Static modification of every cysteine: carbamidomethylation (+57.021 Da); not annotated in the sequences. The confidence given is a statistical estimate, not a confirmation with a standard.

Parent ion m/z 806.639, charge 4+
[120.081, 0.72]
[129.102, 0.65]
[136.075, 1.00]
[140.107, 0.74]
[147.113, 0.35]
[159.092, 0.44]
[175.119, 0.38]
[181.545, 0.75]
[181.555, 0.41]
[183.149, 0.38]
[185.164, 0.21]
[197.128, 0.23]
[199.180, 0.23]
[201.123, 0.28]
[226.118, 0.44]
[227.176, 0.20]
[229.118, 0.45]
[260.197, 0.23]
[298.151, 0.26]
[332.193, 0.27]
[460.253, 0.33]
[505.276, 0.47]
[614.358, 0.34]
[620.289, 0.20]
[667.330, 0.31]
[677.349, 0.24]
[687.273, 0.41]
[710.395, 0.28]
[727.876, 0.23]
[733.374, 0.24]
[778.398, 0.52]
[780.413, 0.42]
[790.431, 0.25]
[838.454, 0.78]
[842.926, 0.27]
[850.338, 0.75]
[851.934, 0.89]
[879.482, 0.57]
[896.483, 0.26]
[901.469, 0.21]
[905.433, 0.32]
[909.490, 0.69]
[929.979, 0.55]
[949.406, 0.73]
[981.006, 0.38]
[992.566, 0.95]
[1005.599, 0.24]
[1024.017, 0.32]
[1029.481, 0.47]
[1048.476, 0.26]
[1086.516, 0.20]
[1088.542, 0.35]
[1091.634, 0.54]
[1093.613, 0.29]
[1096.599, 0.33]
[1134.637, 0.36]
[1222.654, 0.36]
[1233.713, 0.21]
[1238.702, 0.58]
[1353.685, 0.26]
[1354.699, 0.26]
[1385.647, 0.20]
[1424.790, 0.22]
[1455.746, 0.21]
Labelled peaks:
120.081 Imm-F
129.102 y1-H2O
136.075 Imm-Y
147.113 y1
159.092 Imm-W
201.123 y2-NH3
229.118 internal VE
332.193 y4
460.253 y5
677.349 y13^2
687.273 b7
710.395 y7
727.876 y14^2
778.398 y15^2
838.454 y9
842.926 y16-H2O^2
850.338 b8
851.934 y16^2
901.469 y17^2
909.490 y10
929.979 y18^2
949.406 b9
1024.017 y20^2
1048.476 b10
1088.542 y21^2
1093.613 y11
1222.654 y12
1353.685 y13
1354.699 y13 13C
Putative peptide: WGDAGAEYVVESTGVFTTMEK(prop)AGAHLQGGAK
Probability correct: 90%
Modified residues: propionylation on K21; Matched intensity: 51%; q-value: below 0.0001; Protein match: Glyceraldehyde-3-phosphate dehydrogenase (GAPDH, P04406); Location: 87-117; Species: Homo sapiens; Order taken from the database: W1-E7, S12-T13, G23-A24, H25-L26, G28-A30

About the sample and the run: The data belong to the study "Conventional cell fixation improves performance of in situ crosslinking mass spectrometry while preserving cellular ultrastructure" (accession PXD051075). Species listed for the study: Escherichia coli and Homo sapiens. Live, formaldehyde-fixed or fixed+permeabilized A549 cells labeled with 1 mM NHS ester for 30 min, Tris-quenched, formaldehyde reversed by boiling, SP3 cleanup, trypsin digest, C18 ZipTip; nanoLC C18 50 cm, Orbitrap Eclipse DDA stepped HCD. Sample conditions: strain: A549; material: cells; treatment: no fixation; dose: 1 mM labeling reagent; time: 30 min labeling; medium: Ham's F-12K with 10% FBS. The peptides come from proteins digested with trypsin. Spectra from Orbitrap Eclipse, fragmentation method HCD.